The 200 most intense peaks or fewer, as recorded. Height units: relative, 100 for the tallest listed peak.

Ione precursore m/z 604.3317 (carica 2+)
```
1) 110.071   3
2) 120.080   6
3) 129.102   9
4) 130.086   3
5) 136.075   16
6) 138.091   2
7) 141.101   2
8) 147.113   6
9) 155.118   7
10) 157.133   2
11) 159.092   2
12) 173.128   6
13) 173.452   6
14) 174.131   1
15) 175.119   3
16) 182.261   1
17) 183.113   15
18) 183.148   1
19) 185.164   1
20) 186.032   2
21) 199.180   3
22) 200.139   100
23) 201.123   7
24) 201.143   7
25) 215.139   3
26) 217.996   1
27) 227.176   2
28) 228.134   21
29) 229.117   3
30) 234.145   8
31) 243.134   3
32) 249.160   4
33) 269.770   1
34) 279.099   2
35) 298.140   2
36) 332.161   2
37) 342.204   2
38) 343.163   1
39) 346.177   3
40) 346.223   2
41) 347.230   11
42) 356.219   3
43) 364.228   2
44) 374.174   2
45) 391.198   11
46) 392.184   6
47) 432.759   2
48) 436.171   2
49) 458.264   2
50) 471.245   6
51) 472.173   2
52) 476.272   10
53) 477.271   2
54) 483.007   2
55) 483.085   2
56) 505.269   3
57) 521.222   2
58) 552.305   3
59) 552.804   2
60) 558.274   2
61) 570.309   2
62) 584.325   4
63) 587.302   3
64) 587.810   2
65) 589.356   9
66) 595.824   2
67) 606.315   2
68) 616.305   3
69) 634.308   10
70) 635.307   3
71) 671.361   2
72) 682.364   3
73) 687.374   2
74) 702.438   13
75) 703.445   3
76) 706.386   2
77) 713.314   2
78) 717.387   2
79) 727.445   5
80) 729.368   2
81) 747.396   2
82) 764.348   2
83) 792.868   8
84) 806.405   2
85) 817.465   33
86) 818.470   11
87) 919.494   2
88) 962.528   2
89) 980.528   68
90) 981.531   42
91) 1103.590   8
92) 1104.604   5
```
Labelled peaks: 200.139 (a2), 980.528 (y8), 981.531 (y8 13C), 817.465 (y7), 228.134 (b2), 136.075 (immonium Y), 183.113 (internal-IS-H2O), 702.438 (y6), 391.198 (b3), 818.470 (y7 13C), 347.230 (y3), 476.272 (y4), 589.356 (y5), 129.102 (y1-H2O), 234.145 (y2), 201.143 (a2 13C), 201.123 (internal-IS), 392.184 (internal-LYD), 471.245 (internal-DLLE), 173.128 (internal-IS-CO), 147.113 (y1), 356.219 (internal-LLE), 703.445 (y6 13C), 243.134 (internal-LE), 215.139 (internal-LE-CO), 130.086 (y1-NH3), 505.269 (internal-LYDL), 199.180 (internal-LL-CO), 229.117 (internal-DL), 458.264 (y4-H2O), 342.204 (internal-DLL), 962.528 (y8-H2O), 279.099 (internal-YD), 477.271 (y4 13C), 595.824 (precursor-NH3++), 227.176 (internal-LL), 374.174 (b3-NH3), 174.131 (internal-IS-CO 13C)
Potential peptides:
* NLYDLLEISK [confident, 99%]
Formula: C55H90N12O18; Error: -0.6 ppm; Intensity explained: 75%; From protein: FCD domain protein (CLOSTASPAR_01196, C0CW42); Residues: 172-181; Organism: [Clostridium] asparagiforme; Observed mass: 1206.649 Da; Order taken from the database: N1-L2

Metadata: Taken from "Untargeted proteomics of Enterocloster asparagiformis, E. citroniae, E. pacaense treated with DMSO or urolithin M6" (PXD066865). Conditions of this sample: material: cell lysate; treatment: vehicle (DMSO); time: 4 h. Enzyme: trypsin. The experiment used Orbitrap Fusion as its mass spectrometer.